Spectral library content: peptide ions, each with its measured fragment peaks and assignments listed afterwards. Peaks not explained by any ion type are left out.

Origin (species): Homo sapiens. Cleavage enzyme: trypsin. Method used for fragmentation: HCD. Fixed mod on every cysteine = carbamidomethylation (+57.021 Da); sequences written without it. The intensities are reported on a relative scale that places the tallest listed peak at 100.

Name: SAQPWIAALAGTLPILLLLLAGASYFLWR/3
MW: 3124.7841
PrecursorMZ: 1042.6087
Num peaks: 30
175.121 14 y1
256.148 3 PW-CO internal
284.142 5 PW internal
287.138 3 b3
324.231 4 LPI internal
361.202 18 y2
397.227 8 PWI internal
437.317 4 LPIL internal
474.287 11 y3
539.300 4 PWIAA internal
570.276 2 b5
621.354 14 y4
652.391 3 PWIAAL internal
663.484 5 PILLLL internal
683.357 22 b6
754.400 10 b7
784.423 18 y5
825.436 11 b8
871.458 28 y6
938.520 10 b9
942.497 18 y7
999.515 100 y8
1009.559 15 b10
1070.553 52 y9
1167.622 4 b12
1183.647 24 y10
1262.716 5 b13-H2O
1280.719 5 b13
1296.731 19 y11
1409.791 4 y12
Confidence: secure

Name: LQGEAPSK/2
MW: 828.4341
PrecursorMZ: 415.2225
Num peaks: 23
129.102 7 y1-H2O
130.085 2 y1-NH3
147.112 6 y1
157.096 2 PS-CO internal
169.061 1 GE-H2O internal
185.091 3 PS internal
187.070 1 GE internal
216.135 2 y2-H2O
225.122 25 b2-NH3
234.144 6 y2
242.149 20 b2
258.107 3 GEA internal
313.184 11 y3-H2O
331.196 80 y3
349.675 24 y7-H2O++
358.684 1 y7++
384.223 2 y4-H2O
402.233 43 y4
531.276 3 y5
588.297 100 y6
698.348 3 y7-H2O
699.326 39 y7-NH3
716.356 3 y7
Confidence: secure